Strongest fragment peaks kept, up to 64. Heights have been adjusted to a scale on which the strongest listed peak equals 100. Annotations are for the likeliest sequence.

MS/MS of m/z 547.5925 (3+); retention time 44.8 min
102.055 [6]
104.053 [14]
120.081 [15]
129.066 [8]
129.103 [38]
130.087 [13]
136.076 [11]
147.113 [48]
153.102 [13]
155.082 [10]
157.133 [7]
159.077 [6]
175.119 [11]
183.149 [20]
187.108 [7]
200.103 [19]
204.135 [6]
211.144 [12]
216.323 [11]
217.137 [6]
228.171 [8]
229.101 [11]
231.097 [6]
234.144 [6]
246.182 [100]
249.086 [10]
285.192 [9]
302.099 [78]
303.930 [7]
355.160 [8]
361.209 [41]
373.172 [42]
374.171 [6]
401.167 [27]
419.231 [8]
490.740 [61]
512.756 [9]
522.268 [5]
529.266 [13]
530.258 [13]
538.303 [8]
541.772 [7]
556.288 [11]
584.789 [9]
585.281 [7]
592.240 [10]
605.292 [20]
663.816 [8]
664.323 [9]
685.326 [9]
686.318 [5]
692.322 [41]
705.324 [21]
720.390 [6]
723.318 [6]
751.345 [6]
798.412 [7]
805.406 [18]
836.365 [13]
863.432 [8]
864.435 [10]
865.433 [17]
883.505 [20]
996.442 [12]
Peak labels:
147.113  y1
204.135  y2
605.292  y7
692.322  y8
805.406  y9
592.240  b5
705.324  b6
836.365  b7
129.103  y1-H2O
130.087  y1-NH3
187.108  y2-NH3
530.258  y6-H2O
102.055  imm(E)
104.053  imm(M)
Matches:
* SKDTC[+57.0215]IMISGESGAGK [very high]
PTMs: carbamidomethylation on C5; Elemental formula: C65H113N19O26S2; Precursor mass error: +0.7 ppm; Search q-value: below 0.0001; Source protein: Unconventional myosin-Id (Myo1d, Q5SYD0); Observed mass: 1639.756 Da
Probably co-isolated: AGAISASGPELEGAGHSK, charge 3, m/z 546.94; its peaks: b2 129.066, b3 200.103, y2 234.144, y6 556.288, y7 685.326, y8 798.412

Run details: Sample species: Mus musculus. Proteolysis: trypsin. Data were collected with HCD fragmentation on Q Exactive HF-X.